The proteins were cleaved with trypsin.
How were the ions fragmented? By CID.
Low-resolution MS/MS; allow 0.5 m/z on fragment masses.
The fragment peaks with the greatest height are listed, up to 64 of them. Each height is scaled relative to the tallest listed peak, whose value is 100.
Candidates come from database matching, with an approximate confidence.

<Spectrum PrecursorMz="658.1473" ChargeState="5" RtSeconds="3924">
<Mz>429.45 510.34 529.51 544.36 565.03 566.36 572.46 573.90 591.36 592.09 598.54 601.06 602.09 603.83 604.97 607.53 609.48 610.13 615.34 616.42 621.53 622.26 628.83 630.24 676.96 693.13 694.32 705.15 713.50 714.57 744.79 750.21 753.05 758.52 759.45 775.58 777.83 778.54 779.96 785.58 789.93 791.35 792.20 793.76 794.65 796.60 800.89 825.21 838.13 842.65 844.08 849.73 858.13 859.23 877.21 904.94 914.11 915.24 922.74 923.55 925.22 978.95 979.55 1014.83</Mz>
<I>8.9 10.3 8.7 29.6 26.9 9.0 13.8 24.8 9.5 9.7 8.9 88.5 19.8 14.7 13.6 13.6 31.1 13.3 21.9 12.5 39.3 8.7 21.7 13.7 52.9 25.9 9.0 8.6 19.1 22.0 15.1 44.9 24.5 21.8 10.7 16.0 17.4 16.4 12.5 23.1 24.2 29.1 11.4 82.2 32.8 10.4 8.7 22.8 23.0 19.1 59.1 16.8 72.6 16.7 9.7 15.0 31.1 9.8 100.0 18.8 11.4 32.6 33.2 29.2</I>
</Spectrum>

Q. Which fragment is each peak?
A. 510.34 (y4), 601.06 (y10^2), 750.21 (y13^2 +NAI), 858.13 (y15^2 +ES), 922.74 (y16^2 +E), 978.95 (y17^2 +I), 1014.83 (y18^2 +A), 676.96 (y18^3), 844.08 (y23^3), 758.52 (b7), 573.90 (b11^2), 759.45 (b7+i)

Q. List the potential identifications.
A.
1. IGVKFNVGTDDIAIEESNAIINDGKYHVVR [0.99]

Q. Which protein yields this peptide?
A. Neurexin-1 (Nrxn1, Q9CS84, Mus musculus), residues 1194 to 1223; it is shared, with other genes numbering 1.

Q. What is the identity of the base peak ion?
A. The ion y16^2 gives the peak at m/z 922.74; it corresponds to the last 16 residues (EESNAIINDGKYHVVR), charge 2+.

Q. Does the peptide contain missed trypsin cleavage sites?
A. 2, C-terminal to K4 and K25.